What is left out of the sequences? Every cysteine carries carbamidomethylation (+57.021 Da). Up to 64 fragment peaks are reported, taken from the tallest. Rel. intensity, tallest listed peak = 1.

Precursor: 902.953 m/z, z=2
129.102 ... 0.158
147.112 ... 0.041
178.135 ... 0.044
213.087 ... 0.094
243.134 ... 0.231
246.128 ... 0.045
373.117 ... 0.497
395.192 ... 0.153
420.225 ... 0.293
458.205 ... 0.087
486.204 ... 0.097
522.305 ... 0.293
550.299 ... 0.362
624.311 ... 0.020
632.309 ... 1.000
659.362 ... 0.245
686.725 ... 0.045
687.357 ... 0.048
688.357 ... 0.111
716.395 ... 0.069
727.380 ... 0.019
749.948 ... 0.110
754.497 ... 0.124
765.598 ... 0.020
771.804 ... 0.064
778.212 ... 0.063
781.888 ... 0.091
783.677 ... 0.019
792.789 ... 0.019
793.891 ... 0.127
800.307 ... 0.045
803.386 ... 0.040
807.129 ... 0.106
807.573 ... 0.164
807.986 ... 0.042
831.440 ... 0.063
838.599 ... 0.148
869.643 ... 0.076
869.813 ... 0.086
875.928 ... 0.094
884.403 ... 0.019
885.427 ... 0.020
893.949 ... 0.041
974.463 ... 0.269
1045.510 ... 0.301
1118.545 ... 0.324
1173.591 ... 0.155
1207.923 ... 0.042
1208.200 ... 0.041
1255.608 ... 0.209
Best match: IELGHHSEAAKPDCIK, probability 99%
Modifications: only the fixed ones
Elemental formula: C77H125N23O25S
Theoretical neutral mass: 1803.8938 Da
Bond coverage: 8 of 15
Observed mass: 1803.891 Da
Residues whose order the peaks leave open: I1-E2, L3-H5, S7-A9, P12-D13, C14-I15
Assignments: 129.102 (y1-H2O), 147.112 (y1), 213.087 (internal PD), 243.134 (b2), 373.117 (internal PDC), 420.225 (y3), 486.204 (internal PDCI), 522.305 (a5), 550.299 (b5), 632.309 (y5), 659.362 (a6), 687.357 (b6), 781.888 (y14^2), 831.440 (y7), 885.427 (b8-H2O), 893.949 (p-H2O^2), 974.463 (b9), 1045.510 (b10), 1118.545 (y10), 1173.591 (b11), 1255.608 (y11)

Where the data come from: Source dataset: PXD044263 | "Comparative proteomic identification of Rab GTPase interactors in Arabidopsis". Origin (species): Arabidopsis thaliana. Conditions of this sample: strain: Col-0; material: roots; treatment: naphthyl acetic acid; dose: 5 µM; time: 3 days after treatment (17 days growth); medium: 0.3x Murashige and Skoog, 1% sucrose, liquid; extract: anti-GFP co-immunoprecipitation of crosslinked microsomes. Protein digestion was performed with trypsin. What were the spectra measured on? Q Exactive.